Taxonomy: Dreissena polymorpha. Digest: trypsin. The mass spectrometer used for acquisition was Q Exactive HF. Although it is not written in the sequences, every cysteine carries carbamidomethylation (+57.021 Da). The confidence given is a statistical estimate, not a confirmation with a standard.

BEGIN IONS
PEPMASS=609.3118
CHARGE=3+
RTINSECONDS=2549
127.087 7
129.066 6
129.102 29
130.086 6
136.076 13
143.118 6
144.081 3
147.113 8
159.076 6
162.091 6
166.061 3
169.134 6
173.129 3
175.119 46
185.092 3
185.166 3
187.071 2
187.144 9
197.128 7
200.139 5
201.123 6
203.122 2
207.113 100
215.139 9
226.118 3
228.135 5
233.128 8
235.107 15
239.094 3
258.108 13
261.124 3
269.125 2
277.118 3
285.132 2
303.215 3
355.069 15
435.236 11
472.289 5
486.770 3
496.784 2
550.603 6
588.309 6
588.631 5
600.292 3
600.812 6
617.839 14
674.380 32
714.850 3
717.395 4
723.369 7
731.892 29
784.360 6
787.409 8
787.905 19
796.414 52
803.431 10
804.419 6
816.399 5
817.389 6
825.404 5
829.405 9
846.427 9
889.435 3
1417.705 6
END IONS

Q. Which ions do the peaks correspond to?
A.
175.12 y1 +R
303.22 y2 +K
496.78 y7^2+
617.84 y9^2+ +NQ
674.38 y10^2+ +I
731.89 y11^2+ +D
796.41 y12^2+ +E
235.11 b2 +SF
200.14 y3-17^2+
787.41 y12-18^2+
787.91 y12-17^2+
207.11 a2
228.14 internal-IN
258.11 internal-EQ
277.12 internal-FE
136.08 immonium Y

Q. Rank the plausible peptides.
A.
1. SFEDINQYREQIKR (0.99)